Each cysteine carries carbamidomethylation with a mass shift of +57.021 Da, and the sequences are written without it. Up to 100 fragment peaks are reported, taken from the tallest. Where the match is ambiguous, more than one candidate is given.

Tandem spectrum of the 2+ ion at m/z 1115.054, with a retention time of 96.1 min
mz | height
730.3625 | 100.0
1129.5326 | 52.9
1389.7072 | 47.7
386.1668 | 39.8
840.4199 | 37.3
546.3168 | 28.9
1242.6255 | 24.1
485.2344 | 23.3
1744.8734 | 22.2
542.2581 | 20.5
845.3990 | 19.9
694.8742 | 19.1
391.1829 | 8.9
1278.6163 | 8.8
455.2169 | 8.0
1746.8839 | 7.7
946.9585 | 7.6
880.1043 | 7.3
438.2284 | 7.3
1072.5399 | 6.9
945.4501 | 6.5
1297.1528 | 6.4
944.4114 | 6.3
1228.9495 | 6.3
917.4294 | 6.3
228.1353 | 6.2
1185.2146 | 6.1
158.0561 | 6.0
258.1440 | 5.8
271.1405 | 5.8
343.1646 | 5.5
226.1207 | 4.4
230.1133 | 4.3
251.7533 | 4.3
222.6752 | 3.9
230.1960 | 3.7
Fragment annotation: {"391.1829": "y3+", "730.3625": "y6+", "845.3990": "y7+", "1129.5326": "y10+", "1242.6255": "y11+", "1389.7072": "y12+", "1744.8734": "y16+", "158.0561": "b1+", "271.1405": "b2+", "386.1668": "b3+", "485.2344": "b4+", "542.2581": "b5+", "840.4199": "b8+", "258.1440": "y2-H2O+", "228.1353": "NI internal", "343.1646": "NLD internal", "455.2169": "LDPE internal"}
Match: (carb)-NLDVGANIFIGNLDPEIDEK
Certainty: very high, 99%
PTMs: carbamylation on the N-terminus; Chemical formula: C97H153N25O35; Theoretical neutral mass: 2228.0961 Da; Cleavages seen: 11 of 19; Protein: Splicing factor 3B subunit 4 (SF3B4, Q15427); Location: 95-114; Protein's organism: Homo sapiens; Order taken from the database: A6-I8, G11-L13, P15-I17, D18-K20

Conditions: The sample under study is from Homo sapiens. Conditions of this sample: strain: U2OS; treatment: untreated; time: 0 h; extract: His10-SUMO-2 conjugate purification (denaturing). Cleaved with trypsin. Fragmentation type: HCD.